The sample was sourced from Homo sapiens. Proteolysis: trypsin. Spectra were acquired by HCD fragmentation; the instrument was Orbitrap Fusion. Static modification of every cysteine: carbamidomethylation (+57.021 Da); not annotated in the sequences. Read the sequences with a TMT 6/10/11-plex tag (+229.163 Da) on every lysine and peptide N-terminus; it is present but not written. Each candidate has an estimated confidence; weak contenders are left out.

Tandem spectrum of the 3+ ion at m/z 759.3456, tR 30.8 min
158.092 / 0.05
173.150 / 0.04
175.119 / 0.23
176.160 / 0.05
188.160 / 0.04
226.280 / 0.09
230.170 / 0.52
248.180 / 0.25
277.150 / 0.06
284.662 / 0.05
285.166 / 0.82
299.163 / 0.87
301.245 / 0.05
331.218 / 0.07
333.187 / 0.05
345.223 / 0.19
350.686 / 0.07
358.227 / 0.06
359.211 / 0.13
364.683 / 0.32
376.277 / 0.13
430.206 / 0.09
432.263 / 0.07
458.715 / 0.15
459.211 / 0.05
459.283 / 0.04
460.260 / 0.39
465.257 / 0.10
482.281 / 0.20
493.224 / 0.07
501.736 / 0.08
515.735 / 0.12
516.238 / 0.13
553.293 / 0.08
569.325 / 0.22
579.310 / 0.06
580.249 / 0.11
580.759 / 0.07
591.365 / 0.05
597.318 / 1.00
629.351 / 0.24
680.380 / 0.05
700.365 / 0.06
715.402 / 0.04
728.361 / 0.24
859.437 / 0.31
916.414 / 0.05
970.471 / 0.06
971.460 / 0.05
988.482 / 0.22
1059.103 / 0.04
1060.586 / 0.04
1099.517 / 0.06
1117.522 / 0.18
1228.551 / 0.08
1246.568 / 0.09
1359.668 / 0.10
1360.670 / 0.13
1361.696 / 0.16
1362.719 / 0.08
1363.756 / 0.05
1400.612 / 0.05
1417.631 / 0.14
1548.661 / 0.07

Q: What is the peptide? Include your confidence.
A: ETHMMGNEEETEFHGLR
Est. probability: 99%

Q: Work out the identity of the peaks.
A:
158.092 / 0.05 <y1-NH3>
173.150 / 0.04 <unassigned>
175.119 / 0.23 <y1>
176.160 / 0.05 <unassigned>
188.160 / 0.04 <unassigned>
226.280 / 0.09 <unassigned>
230.170 / 0.52 <whole tag>
248.180 / 0.25 <unassigned>
277.150 / 0.06 <unassigned>
284.662 / 0.05 <unassigned>
285.166 / 0.82 <unassigned>
299.163 / 0.87 <b3(2+)>
301.245 / 0.05 <unassigned>
331.218 / 0.07 <a1>
333.187 / 0.05 <unassigned>
345.223 / 0.19 <y3>
350.686 / 0.07 <unassigned>
358.227 / 0.06 <unassigned>
359.211 / 0.13 <b1>
364.683 / 0.32 <b4(2+)>
376.277 / 0.13 <unassigned>
430.206 / 0.09 <b5(2+)>
432.263 / 0.07 <a2>
458.715 / 0.15 <b6(2+)>
459.211 / 0.05 <unassigned>
459.283 / 0.04 <unassigned>
460.260 / 0.39 <b2>
465.257 / 0.10 <y4-NH3>
482.281 / 0.20 <y4>
493.224 / 0.07 <unassigned>
501.736 / 0.08 <unassigned>
515.735 / 0.12 <b7(2+)>
516.238 / 0.13 <b7(2+) M+1>
553.293 / 0.08 <unassigned>
569.325 / 0.22 <a3>
579.310 / 0.06 <b3-H2O>
580.249 / 0.11 <unassigned>
580.759 / 0.07 <unassigned>
591.365 / 0.05 <unassigned>
597.318 / 1.00 <b3>
629.351 / 0.24 <y5>
680.380 / 0.05 <unassigned>
700.365 / 0.06 <a4>
715.402 / 0.04 <unassigned>
728.361 / 0.24 <b4>
859.437 / 0.31 <y7>
916.414 / 0.05 <b6>
970.471 / 0.06 <y8-H2O>
971.460 / 0.05 <y8-NH3>
988.482 / 0.22 <y8>
1059.103 / 0.04 <unassigned>
1060.586 / 0.04 <unassigned>
1099.517 / 0.06 <y9-H2O>
1117.522 / 0.18 <y9>
1228.551 / 0.08 <y10-H2O>
1246.568 / 0.09 <y10>
1359.668 / 0.10 <unassigned>
1360.670 / 0.13 <unassigned>
1361.696 / 0.16 <unassigned>
1362.719 / 0.08 <unassigned>
1363.756 / 0.05 <unassigned>
1400.612 / 0.05 <y12-NH3>
1417.631 / 0.14 <y12>
1548.661 / 0.07 <y13>

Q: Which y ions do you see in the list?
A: y1, y3, y4, y5, y7, y8, y9, y10, y12 and y13.

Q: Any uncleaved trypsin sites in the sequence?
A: None were missed.

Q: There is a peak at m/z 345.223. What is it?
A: At m/z 345.223: y3, corresponding to the last 3 residues (GLR), charge 1+.

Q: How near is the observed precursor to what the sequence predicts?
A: The calculated m/z comes out at 759.3473, for an error of -2.2 ppm.